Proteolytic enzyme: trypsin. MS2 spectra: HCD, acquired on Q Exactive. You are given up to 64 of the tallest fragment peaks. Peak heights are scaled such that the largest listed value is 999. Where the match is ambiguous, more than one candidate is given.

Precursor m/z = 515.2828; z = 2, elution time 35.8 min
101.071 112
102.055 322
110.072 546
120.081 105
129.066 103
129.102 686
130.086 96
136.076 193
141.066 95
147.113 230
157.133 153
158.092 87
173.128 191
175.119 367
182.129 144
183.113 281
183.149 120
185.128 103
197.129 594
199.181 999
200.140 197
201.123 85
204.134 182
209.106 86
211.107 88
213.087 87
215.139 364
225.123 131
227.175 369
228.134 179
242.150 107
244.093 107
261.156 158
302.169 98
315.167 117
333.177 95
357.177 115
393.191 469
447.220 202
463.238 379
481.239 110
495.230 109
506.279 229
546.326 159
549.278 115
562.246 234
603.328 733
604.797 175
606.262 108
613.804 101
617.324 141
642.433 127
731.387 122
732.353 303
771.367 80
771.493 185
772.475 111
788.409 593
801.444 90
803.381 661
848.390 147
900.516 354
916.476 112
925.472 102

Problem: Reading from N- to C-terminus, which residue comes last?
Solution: K = lysine.

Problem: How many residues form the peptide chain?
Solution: Its length is 10 residues.

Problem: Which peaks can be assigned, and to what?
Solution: 147.113 (y_1), 204.134 (y_2), 333.177 (y_3), 447.220 (y_4), 562.246 (y_5), 732.353 (y_7), 916.476 (y_9), 227.175 (b_2), 129.102 (y_1-H2O), 130.086 (y_1-NH3), 315.167 (y_3-H2O), 393.191 (y_8-H2O++), 199.181 (a_2), 506.279 (precursor-H2O++), 242.150 (LAG internal), 357.177 (AGID internal), 102.055 (imm E)

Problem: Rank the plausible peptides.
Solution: ILAGIDNEGK (0.99)